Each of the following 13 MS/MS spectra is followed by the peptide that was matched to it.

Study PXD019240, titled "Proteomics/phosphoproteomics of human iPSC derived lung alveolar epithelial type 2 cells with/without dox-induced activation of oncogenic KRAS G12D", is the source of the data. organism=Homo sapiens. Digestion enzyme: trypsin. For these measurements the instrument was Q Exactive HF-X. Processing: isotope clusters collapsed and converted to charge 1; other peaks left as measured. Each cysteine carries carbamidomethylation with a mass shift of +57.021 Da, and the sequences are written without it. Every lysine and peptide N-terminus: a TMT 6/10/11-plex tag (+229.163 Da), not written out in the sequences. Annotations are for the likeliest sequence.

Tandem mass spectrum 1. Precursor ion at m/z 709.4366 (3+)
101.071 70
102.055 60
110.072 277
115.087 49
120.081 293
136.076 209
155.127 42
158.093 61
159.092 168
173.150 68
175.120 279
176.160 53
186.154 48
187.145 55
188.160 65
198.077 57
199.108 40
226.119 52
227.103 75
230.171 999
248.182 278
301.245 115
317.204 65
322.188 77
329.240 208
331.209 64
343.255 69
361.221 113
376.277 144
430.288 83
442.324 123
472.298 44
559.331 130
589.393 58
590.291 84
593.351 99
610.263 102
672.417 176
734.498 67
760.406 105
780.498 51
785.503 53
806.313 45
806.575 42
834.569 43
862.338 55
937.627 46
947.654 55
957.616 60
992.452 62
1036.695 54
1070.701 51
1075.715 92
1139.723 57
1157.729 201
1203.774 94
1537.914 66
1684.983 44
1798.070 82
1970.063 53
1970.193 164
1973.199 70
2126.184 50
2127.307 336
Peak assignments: 230.171 -> tag ion; 120.081 -> imm(F); 329.240 -> b1; 376.277 -> y1; 442.324 -> b2; 301.245 -> a1; 1798.070 -> y13; 1537.914 -> y11; 589.393 -> b3; 1036.695 -> y5; 937.627 -> y4; 1684.983 -> y12
Sequence: VLFSSNGGVVKGFK
Match confidence: good, 90%
Alternative assignments: none close
Precursor error: +0.6 ppm | Backbone bonds with an ion: 6 of 13

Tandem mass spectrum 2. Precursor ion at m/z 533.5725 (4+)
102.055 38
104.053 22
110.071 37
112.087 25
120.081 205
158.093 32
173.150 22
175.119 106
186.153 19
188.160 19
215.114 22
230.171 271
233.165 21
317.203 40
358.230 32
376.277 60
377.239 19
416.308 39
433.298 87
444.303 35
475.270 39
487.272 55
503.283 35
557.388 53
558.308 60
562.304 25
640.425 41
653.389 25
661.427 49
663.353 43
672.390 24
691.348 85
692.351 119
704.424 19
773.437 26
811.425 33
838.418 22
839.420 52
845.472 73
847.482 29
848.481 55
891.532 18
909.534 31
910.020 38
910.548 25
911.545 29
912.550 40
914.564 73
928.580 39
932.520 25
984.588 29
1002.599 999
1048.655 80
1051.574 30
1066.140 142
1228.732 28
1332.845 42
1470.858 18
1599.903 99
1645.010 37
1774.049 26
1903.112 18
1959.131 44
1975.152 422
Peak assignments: 230.171 -> tag ion; 1066.140 -> parent²⁺; 175.119 -> y1; 1599.903 -> b10; 558.308 -> b3; 487.272 -> b2; 661.427 -> y3; 102.055 -> imm(E); 1645.010 -> y10; 158.093 -> y1-NH3; 358.230 -> b1; 1228.732 -> b7; 1774.049 -> y11; 773.437 -> y4-NH3; 112.087 -> imm(R-NH3); 653.389 -> b4-H2O; 1470.858 -> b9
Sequence: QEALEAKLEEKR
Match confidence: good, 90%
Alternative assignments: none close
Precursor error: -0.4 ppm | Backbone bonds with an ion: 7 of 11

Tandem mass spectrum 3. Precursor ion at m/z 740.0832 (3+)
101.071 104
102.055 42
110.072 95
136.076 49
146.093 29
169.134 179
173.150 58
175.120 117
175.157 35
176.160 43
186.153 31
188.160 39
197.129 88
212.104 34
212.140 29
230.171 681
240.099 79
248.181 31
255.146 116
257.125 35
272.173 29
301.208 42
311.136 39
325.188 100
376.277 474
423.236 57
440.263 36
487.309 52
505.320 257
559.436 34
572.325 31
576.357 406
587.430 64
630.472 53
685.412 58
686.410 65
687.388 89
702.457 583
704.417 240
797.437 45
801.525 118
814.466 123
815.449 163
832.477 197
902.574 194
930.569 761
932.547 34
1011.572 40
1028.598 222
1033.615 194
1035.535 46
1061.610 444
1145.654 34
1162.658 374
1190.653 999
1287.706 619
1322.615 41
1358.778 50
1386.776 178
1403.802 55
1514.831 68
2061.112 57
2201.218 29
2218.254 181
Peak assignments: 1190.653 -> b6; 930.569 -> b4; 230.171 -> tag ion; 1287.706 -> b7; 702.457 -> b2; 376.277 -> y1; 1061.610 -> b5; 576.357 -> y3; 1162.658 -> a6; 505.320 -> y2; 704.417 -> y4; 1028.598 -> y7; 832.477 -> y5; 902.574 -> a4; 1033.615 -> a5; 2218.254 -> parent; 169.134 -> internal-PV-CO; 1386.776 -> b8; 815.449 -> y5-NH3; 814.466 -> y5-H2O; 801.525 -> b3; 101.071 -> imm(Q); 325.188 -> internal-PVQ; 687.388 -> y4-NH3; 197.129 -> internal-PV; 1514.831 -> b9; 686.410 -> y4-H2O; 587.430 -> b1; 487.309 -> y2-H2O; 1358.778 -> a8; 102.055 -> imm(E); 1011.572 -> y7-NH3; 257.125 -> internal-QQ; 559.436 -> a1
Sequence: KDVEMEPVQQAEK
Match confidence: firm, 99%
Alternative assignments: none close
Precursor error: -0.3 ppm | Backbone bonds with an ion: 12 of 12

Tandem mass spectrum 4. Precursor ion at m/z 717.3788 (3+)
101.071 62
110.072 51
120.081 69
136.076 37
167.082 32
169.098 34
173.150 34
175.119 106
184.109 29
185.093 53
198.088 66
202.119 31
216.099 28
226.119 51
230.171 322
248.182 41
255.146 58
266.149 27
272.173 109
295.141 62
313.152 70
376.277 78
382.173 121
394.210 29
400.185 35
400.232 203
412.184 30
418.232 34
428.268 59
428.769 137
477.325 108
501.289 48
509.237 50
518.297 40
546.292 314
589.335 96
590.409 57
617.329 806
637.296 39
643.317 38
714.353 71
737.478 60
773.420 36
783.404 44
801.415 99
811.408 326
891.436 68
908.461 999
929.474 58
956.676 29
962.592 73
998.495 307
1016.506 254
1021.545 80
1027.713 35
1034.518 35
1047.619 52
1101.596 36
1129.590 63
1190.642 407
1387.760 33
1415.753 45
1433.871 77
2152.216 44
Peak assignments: 908.461 -> y8; 617.329 -> b4; 811.408 -> y7; 230.171 -> tag ion; 546.292 -> b3; 998.495 -> b8-H2O; 1016.506 -> b8; 400.232 -> y3; 272.173 -> y2; 175.119 -> y1; 801.415 -> b6; 589.335 -> a4; 1021.545 -> y9; 714.353 -> y6; 313.152 -> internal-PSQ; 891.436 -> y8-NH3; 198.088 -> internal-SQ-H2O; 1129.590 -> b9; 295.141 -> internal-PSQ-H2O; 101.071 -> imm(Q); 929.474 -> b7; 255.146 -> y2-NH3; 185.093 -> internal-PS; 226.119 -> internal-QP; 509.237 -> internal-PPAQD; 783.404 -> b6-H2O; 518.297 -> a3; 637.296 -> internal-PPAQDQ; 643.317 -> y5; 1101.596 -> a9; 773.420 -> a6; 400.185 -> internal-PSQS; 169.098 -> internal-AP; 418.232 -> b2; 167.082 -> internal-PS-H2O; 412.184 -> internal-PAQD; 394.210 -> internal-PPAQ; 216.099 -> internal-SQ; 266.149 -> internal-PPA
Sequence: MGQAPSQSLLPPAQDQPR
Match confidence: firm, 99%
Alternative assignments: none close
Precursor error: -0.3 ppm | Backbone bonds with an ion: 14 of 17

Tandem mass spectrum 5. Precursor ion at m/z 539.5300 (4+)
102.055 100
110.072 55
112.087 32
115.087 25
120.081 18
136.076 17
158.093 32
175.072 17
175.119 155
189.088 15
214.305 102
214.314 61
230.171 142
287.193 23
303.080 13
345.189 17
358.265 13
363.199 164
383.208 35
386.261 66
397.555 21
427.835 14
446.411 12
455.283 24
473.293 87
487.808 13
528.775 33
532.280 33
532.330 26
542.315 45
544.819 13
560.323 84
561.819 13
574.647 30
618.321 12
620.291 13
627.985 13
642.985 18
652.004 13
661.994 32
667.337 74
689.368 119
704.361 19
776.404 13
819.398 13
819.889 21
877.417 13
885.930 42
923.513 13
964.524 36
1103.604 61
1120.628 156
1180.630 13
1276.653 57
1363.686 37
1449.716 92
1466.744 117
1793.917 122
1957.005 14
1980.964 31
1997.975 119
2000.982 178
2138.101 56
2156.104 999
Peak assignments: 363.199 -> y3; 1120.628 -> y7; 175.119 -> y1; 230.171 -> tag ion; 689.368 -> b5; 1466.744 -> y11; 102.055 -> imm(E); 1449.716 -> y11-NH3; 473.293 -> b3; 560.323 -> b4; 386.261 -> b2; 1103.604 -> y7-NH3; 542.315 -> b4-H2O; 964.524 -> y6; 158.093 -> y1-NH3; 112.087 -> imm(R-NH3); 532.330 -> a4; 455.283 -> b3-H2O; 287.193 -> b1; 345.189 -> y3-H2O; 358.265 -> a2; 776.404 -> b6
Sequence: GVSSESSGDREKDSTR
Match confidence: firm, 99%
Alternative assignments: none close
Precursor error: -0.4 ppm | Backbone bonds with an ion: 10 of 15

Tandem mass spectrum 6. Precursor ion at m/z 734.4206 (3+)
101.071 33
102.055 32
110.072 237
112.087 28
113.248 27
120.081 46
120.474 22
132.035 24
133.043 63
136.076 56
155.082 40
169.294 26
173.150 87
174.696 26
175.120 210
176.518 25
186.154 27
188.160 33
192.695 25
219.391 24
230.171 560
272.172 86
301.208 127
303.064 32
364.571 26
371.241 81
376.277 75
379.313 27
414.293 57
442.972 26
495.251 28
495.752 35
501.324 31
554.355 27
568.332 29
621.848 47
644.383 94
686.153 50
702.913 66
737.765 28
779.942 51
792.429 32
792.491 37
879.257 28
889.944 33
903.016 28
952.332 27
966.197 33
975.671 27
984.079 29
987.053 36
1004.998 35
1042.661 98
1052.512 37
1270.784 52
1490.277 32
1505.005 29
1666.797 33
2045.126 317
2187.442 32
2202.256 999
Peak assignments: 230.171 -> tag ion; 175.120 -> y1; 301.208 -> b1; 1042.661 -> y8; 644.383 -> b4; 371.241 -> y3; 133.043 -> imm(C(cam)); 414.293 -> b2; 101.071 -> imm(Q); 102.055 -> imm(E); 112.087 -> imm(R-NH3)
Sequence: ALTECQGAVGLGSKPVR
Match confidence: good, 90%
Alternative assignments: none close
Precursor error: -0.2 ppm | Backbone bonds with an ion: 6 of 16

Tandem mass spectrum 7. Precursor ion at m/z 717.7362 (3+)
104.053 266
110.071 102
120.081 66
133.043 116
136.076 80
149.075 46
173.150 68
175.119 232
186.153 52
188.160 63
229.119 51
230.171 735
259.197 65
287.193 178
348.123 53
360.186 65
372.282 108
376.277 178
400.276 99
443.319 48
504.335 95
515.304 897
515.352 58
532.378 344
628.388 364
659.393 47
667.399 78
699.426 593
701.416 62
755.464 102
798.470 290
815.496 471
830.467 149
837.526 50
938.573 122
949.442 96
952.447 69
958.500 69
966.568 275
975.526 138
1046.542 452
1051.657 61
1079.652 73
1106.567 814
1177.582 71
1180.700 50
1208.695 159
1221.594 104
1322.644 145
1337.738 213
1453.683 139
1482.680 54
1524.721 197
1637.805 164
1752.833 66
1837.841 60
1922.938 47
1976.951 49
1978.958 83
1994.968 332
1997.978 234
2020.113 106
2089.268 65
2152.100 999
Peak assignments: 230.171 -> tag ion; 966.568 -> b4; 1337.738 -> b7; 376.277 -> y1; 1208.695 -> b6; 938.573 -> a4; 504.335 -> y2; 136.076 -> imm(Y); 667.399 -> y3; 1079.652 -> b5; 120.081 -> imm(F); 1051.657 -> a5; 837.526 -> b3; 1180.700 -> a6
Sequence: KYSEIEEFYQK
Match confidence: good, 90%
Alternative assignments: none close
Precursor error: -0.0 ppm | Backbone bonds with an ion: 8 of 10

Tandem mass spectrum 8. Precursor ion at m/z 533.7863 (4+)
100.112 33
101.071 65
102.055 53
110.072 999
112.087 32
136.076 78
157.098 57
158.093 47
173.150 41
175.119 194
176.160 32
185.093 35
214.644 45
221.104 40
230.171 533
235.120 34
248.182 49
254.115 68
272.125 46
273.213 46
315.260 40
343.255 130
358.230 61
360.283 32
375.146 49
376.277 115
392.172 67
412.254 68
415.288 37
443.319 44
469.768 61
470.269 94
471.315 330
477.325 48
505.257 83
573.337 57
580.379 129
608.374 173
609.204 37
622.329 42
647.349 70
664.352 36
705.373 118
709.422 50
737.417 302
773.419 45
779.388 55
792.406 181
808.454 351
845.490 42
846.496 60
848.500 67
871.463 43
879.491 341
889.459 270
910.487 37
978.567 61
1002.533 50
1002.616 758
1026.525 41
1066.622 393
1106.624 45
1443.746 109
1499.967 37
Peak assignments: 110.072 -> imm(H); 230.171 -> tag ion; 808.454 -> b5; 879.491 -> b6; 471.315 -> b2; 737.417 -> b4; 889.459 -> y8; 175.119 -> y1; 792.406 -> y7; 608.374 -> b3; 343.255 -> b1; 580.379 -> a3; 705.373 -> y6; 505.257 -> y4; 254.115 -> internal-EAA-H2O; 392.172 -> y3; 101.071 -> imm(Q); 978.567 -> b7; 157.098 -> internal-PS-CO; 102.055 -> imm(E); 709.422 -> a4; 375.146 -> y3-NH3; 158.093 -> y1-NH3; 272.125 -> internal-EAA; 1106.624 -> b8; 443.319 -> a2; 1026.525 -> y9; 315.260 -> a1; 185.093 -> internal-PS; 235.120 -> internal-HP; 112.087 -> imm(R-NH3)
Sequence: LQHEAAVQHPSSIIGCR
Match confidence: firm, 99%
Alternative assignments: none close
Precursor error: +0.1 ppm | Backbone bonds with an ion: 14 of 16

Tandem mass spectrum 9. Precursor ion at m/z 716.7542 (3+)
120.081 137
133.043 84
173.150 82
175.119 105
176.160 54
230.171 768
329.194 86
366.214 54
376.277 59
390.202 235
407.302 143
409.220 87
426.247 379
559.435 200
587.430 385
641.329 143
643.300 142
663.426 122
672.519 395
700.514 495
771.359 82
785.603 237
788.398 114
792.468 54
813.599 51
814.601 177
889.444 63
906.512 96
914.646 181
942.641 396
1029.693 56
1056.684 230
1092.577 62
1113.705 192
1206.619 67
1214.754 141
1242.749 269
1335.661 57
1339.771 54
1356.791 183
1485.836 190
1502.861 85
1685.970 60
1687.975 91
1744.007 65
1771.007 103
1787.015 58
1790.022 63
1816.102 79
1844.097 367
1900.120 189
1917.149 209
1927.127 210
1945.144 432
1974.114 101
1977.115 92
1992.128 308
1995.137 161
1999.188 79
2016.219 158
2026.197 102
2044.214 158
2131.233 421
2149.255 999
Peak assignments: 230.171 -> tag ion; 700.514 -> b2; 942.641 -> b4; 672.519 -> a2; 587.430 -> b1; 1242.749 -> b7; 785.603 -> a3; 1056.684 -> b5; 1927.127 -> b11-NH3; 559.435 -> a1; 1113.705 -> b6; 1485.836 -> b9; 1356.791 -> b8; 914.646 -> a4; 407.302 -> b3²⁺; 1214.754 -> a7; 663.426 -> y4; 2026.197 -> b12-NH3; 906.512 -> y6; 1206.619 -> y9; 1092.577 -> y8; 1335.661 -> y10; 792.468 -> y5; 1339.771 -> b8-NH3; 813.599 -> b3
Sequence: KIIENGENEKTVS
Match confidence: firm, 99%
Alternative assignments: none close
Precursor error: +0.1 ppm | Backbone bonds with an ion: 9 of 12

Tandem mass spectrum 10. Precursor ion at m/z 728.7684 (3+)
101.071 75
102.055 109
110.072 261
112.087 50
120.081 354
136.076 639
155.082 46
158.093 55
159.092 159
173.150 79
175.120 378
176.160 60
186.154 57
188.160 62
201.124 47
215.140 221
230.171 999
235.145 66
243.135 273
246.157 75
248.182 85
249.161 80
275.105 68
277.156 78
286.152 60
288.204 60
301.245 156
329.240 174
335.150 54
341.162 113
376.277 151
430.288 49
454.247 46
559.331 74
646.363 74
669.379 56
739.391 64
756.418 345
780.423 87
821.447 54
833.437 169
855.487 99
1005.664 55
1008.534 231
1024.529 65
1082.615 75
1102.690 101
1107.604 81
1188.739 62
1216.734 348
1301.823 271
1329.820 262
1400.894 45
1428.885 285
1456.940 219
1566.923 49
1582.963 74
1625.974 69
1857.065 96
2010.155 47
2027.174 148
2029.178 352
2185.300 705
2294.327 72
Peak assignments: 230.171 -> tag ion; 175.120 -> y1; 1216.734 -> b7; 756.418 -> y6; 1428.885 -> b9; 1301.823 -> a8; 1329.820 -> b8; 329.240 -> b1; 159.092 -> imm(W); 301.245 -> a1; 341.162 -> internal-PGW; 102.055 -> imm(E); 1102.690 -> b6; 855.487 -> y7; 101.071 -> imm(Q); 1082.615 -> y9; 646.363 -> b4; 559.331 -> b3; 1582.963 -> b11; 1625.974 -> y12; 739.391 -> y6-NH3; 1188.739 -> a7; 286.152 -> y2-NH3; 158.093 -> y1-NH3; 112.087 -> imm(R-NH3); 430.288 -> b2; 454.247 -> internal-PGWL; 1400.894 -> a9
Sequence: VTESVKNIVPGWLQR
Match confidence: firm, 99%
Alternative assignments: none close
Precursor error: +0.1 ppm | Backbone bonds with an ion: 10 of 14

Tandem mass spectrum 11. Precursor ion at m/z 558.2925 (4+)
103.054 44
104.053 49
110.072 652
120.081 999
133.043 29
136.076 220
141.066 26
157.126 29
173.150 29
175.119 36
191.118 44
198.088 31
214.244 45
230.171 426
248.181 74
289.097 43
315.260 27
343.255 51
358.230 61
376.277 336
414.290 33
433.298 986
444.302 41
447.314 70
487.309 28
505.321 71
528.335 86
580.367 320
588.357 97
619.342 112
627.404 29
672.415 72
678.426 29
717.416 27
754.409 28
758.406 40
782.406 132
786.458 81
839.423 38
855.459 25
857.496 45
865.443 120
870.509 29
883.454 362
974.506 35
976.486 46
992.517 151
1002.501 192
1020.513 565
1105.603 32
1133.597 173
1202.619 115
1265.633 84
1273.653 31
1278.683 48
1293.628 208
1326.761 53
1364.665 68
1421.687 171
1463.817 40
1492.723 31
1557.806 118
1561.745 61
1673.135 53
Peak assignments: 120.081 -> imm(F); 433.298 -> y2; 110.072 -> imm(H); 1020.513 -> b6; 230.171 -> tag ion; 883.454 -> b5; 376.277 -> y1; 580.367 -> y3; 136.076 -> imm(Y); 1293.628 -> b8; 1002.501 -> b6-H2O; 1133.597 -> b7; 1421.687 -> b10; 992.517 -> a6; 782.406 -> b4; 865.443 -> b5-H2O; 619.342 -> b3; 1265.633 -> a8; 1364.665 -> b9; 358.230 -> b1; 1561.745 -> b12-H2O; 289.097 -> internal-CAG; 1105.603 -> a7; 1492.723 -> b11; 133.043 -> imm(C(cam)); 754.409 -> a4; 855.459 -> a5
Sequence: QFNYTHICAGASAFGK
Match confidence: firm, 99%
Alternative assignments: none close
Precursor error: +0.1 ppm | Backbone bonds with an ion: 13 of 15

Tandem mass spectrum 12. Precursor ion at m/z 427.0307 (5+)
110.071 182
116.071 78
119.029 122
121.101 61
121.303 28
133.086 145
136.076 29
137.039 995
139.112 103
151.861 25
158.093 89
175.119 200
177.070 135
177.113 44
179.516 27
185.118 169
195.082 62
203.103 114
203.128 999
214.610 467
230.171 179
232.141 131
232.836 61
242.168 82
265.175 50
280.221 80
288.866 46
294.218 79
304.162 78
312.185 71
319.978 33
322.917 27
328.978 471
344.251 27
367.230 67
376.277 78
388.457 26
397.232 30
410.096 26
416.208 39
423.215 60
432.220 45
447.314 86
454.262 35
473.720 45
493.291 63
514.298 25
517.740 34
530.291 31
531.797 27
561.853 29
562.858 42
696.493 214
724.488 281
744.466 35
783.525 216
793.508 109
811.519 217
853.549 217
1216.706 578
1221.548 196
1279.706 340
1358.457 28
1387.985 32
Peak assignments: 724.488 -> b2; 811.519 -> b3; 783.525 -> a3; 696.493 -> a2; 175.119 -> y1; 1221.548 -> y10; 110.071 -> imm(H); 230.171 -> tag ion; 793.508 -> b3-H2O; 158.093 -> y1-NH3; 242.168 -> b2³⁺; 294.218 -> b1²⁺; 304.162 -> y2; 473.720 -> y7²⁺; 416.208 -> y6²⁺
Sequence: KHSVSTSDRNQEER
Match confidence: firm, 99%
Alternative assignments: none close
Precursor error: -0.6 ppm | Backbone bonds with an ion: 8 of 13

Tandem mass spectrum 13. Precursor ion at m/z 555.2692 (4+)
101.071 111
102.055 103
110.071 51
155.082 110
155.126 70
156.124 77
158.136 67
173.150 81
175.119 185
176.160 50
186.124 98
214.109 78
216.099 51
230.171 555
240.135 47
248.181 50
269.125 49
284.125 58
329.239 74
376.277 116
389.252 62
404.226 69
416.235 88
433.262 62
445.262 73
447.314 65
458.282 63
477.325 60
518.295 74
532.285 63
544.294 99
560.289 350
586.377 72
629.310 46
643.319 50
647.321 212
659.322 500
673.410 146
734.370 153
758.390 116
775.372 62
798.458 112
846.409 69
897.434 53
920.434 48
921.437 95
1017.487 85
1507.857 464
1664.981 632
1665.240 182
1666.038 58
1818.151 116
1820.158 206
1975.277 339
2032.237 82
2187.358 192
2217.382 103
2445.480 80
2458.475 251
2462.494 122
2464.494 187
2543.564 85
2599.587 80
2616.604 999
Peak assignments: 230.171 -> tag ion; 659.322 -> b4; 175.119 -> y1; 758.390 -> b5; 101.071 -> imm(Q); 102.055 -> imm(E); 544.294 -> b3; 416.235 -> b2; 846.409 -> y7; 404.226 -> y3; 532.285 -> y4; 775.372 -> y6; 643.319 -> y5-NH3
Sequence: DAQDVQASQAEADQQQTR
Match confidence: good, 90%
Alternative assignments: none close
Precursor error: +0.7 ppm | Backbone bonds with an ion: 9 of 17